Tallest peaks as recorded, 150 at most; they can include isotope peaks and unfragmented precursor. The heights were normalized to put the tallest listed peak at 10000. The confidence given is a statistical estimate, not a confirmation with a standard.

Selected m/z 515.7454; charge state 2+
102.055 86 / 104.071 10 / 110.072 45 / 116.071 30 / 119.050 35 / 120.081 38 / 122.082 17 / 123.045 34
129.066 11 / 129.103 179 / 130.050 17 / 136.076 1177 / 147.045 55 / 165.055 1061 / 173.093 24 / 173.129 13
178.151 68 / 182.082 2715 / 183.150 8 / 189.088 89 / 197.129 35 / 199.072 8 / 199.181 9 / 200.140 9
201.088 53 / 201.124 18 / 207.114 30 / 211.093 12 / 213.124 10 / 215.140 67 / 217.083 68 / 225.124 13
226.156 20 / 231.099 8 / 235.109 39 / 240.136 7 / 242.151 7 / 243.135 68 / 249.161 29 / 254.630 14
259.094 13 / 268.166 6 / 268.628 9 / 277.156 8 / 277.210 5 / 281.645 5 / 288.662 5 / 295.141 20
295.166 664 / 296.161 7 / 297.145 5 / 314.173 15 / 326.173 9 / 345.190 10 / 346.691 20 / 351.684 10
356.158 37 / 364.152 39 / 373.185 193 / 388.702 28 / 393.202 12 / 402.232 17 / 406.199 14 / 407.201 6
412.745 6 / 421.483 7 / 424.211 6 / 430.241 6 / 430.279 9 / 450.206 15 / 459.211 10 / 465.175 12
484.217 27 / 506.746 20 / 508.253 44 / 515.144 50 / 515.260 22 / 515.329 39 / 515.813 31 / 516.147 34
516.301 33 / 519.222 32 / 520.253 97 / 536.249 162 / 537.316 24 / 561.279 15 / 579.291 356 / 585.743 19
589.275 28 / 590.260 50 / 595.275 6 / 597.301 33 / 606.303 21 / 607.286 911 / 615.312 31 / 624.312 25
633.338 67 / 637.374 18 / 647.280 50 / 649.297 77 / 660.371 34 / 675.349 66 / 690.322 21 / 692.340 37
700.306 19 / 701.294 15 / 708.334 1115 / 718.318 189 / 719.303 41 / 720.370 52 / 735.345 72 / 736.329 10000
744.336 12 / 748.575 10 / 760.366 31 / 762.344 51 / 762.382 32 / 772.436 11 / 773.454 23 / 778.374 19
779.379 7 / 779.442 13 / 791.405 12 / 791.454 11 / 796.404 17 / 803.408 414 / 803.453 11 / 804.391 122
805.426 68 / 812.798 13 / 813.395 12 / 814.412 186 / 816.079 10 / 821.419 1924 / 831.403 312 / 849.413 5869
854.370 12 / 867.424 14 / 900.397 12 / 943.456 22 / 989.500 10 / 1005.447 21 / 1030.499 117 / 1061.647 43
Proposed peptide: SERYAELY
Confidence: 0.99
Formula: C46H67N11O16 | Calculated mass: 1029.4767 Da | Mass error: -0.5 ppm | Share of listed intensity explained: 87% | Bond coverage: 7 of 7 | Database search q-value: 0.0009 | From protein: Immediate early response gene 5-like protein (IER5L, Q5T953) | Residues: 49-56 | Protein's organism: Homo sapiens | Neutral mass: 1029.476 Da | Residues the ladder does not order: none
Peak assignments: 102.055 -> Imm-E | 136.076 -> Imm-Y | 173.093 -> internal AE-CO | 182.082 -> y1+ | 189.088 -> a2+ | 199.072 -> b2-H2O+ | 201.088 -> internal AE | 207.114 -> internal YA-CO | 215.140 -> internal EL-CO | 217.083 -> b2+ | 225.124 -> internal EL-H2O | 235.109 -> internal YA | 243.135 -> internal EL | 268.628 -> b4++ | 277.156 -> y2-H2O+ | 295.141 -> b5-H2O++ | 295.166 -> y2+ | 296.161 -> internal AEL-H2O | 314.173 -> internal AEL | 345.190 -> a3+ | 356.158 -> b3-NH3+ | 364.152 -> internal YAE | 373.185 -> b3+ | 406.199 -> y3-H2O+ | 407.201 -> y3-H2O+ 13C | 424.211 -> y3+ | 506.746 -> parent-H2O++ | 508.253 -> a4+ | 519.222 -> b4-NH3+ | 520.253 -> internal ERYA | 536.249 -> b4+ | 579.291 -> a5+ | 589.275 -> b5-H2O+ | 590.260 -> b5-NH3+ | 607.286 -> b5+ | 708.334 -> a6+ | 718.318 -> b6-H2O+ | 719.303 -> b6-NH3+ | 736.329 -> b6+ | 796.404 -> y6-H2O+ | 814.412 -> y6+ | 821.419 -> a7+ | 831.403 -> b7-H2O+ | 849.413 -> b7+ | 943.456 -> y7+

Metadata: Sample: Homo sapiens. The sample: strain: HCT116; material: colon cancer cells. Peptides analyzed as is, no protease digest. Instrument | Orbitrap Fusion Lumos.